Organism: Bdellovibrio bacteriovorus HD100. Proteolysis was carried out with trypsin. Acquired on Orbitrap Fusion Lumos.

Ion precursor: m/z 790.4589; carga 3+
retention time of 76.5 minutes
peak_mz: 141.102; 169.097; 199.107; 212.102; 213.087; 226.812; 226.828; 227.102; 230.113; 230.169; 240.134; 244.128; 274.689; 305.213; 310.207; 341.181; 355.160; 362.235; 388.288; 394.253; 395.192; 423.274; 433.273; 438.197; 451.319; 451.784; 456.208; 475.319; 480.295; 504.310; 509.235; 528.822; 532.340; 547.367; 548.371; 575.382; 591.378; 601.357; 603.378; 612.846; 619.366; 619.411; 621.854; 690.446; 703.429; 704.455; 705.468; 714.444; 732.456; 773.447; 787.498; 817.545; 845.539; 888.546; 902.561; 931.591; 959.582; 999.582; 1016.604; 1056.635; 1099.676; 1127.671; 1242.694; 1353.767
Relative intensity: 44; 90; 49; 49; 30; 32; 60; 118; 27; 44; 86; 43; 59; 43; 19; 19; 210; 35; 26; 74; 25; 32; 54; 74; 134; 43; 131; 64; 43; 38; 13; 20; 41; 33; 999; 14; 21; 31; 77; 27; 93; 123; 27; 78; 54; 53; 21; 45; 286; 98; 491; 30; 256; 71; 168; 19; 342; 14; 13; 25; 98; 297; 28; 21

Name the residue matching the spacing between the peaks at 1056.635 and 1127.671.
The residue matching the gap of 71.036 is alanine (A), residue mass 71.037.

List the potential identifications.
{"[TMTpro]-GLGSLLGGPAPEQTPAAPK[TMTpro]": 0.99}

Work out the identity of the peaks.
ion	m/z
int PA-CO	141.102
int PA	169.097
int TP	199.107
int GGP	212.102
int PE	227.102
int QT	230.113
int PAA	240.134
y2^2	274.689
tag ion	305.213
y3^2	310.207
int TPAA	341.181
int PEQ	355.160
b1	362.235
y5^2	394.253
int PAPE	395.192
y1	451.319
int PEQT	456.208
b2	475.319
b3	532.340
y2	548.371
a4	591.378
b4-H2O	601.357
y9-H2O^2	612.846
b4	619.366
y3	619.411
y9^2	621.854
y4	690.446
b5-H2O	714.444
b5	732.456
y5	787.498
a6	817.545
b6	845.539
y6	888.546
b7	902.561
a8	931.591
b8	959.582
y7-NH3	999.582
y7	1016.604
b9	1056.635
a10	1099.676
b10	1127.671
y9	1242.694
b12	1353.767

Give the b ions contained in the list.
b1, b2, b3, b4, b5, b6, b7, b8, b9, b10 and b12.

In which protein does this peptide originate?
Chromosome partitioning protein (parB, Q6MGM0), residues 18 to 36.

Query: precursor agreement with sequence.
The mass error is -2.6 ppm, as the calculated m/z is 790.4610.

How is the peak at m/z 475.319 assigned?
At m/z 475.319: b2, corresponding to the first 2 residues (GL), charge 1+.